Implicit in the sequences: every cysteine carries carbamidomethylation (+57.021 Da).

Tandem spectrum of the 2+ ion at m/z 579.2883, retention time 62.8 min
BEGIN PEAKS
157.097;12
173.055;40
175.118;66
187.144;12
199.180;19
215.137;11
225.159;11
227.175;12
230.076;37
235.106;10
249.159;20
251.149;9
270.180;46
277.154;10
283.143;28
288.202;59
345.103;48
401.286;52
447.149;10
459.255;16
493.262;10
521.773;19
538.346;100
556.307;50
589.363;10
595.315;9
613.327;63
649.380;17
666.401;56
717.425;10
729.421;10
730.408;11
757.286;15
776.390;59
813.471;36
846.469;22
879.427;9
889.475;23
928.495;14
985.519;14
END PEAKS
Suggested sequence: DGGDFQHILR
Confidence: 0.99
Modifications: none
Precursor mass error: -0.4 ppm
Cleavages seen: 9 of 9
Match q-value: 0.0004
Order taken from the database: none
Explained peaks: 175.118 (y_1), 288.202 (y_2), 401.286 (y_3), 538.346 (y_4), 666.401 (y_5), 813.471 (y_6), 928.495 (y_7), 985.519 (y_8), 493.262 (y_8(2+)), 521.773 (y_9(2+)), 173.055 (b_2), 230.076 (b_3), 345.103 (b_4), 757.286 (b_7), 649.380 (y_5-NH3), 199.180 (int(IL-CO)), 227.175 (int(IL)), 251.149 (int(HI))

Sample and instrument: The protease used was trypsin. The instrument in this experiment was Q Exactive.